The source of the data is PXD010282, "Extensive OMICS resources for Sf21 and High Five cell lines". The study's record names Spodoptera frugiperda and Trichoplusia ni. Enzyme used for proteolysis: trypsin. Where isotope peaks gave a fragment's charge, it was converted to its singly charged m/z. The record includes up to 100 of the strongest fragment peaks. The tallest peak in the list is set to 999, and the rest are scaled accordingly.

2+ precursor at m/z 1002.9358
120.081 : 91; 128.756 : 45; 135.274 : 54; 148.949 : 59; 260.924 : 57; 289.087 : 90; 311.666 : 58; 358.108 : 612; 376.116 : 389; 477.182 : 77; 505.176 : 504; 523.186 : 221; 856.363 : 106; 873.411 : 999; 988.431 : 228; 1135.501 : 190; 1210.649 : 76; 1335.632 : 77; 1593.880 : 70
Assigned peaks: F immonium 120.08 | b2 289.09 | b3-H2O 358.11 | b3 376.12 | b4-H2O 505.18 | b4 523.19 | y8 873.41 | y9 988.43 | y10 1135.50 | y12 1335.63
Proposed peptide: [Acetyl]-MDSFFSLFDPSEGNQNK
Confidence in the match: very likely
Next best: n/a
Mods: acetylation on the N-terminus | Elemental formula: C88H125N21O31S | Monoisotopic mass: 2003.8571 Da | Error: -0.0 ppm | Intensity explained: 85% | Protein match: GTP-binding protein 2-like (LOC113508880, A0A7E5X548) | Position in protein: 1-17 | Neutral mass: 2003.857 Da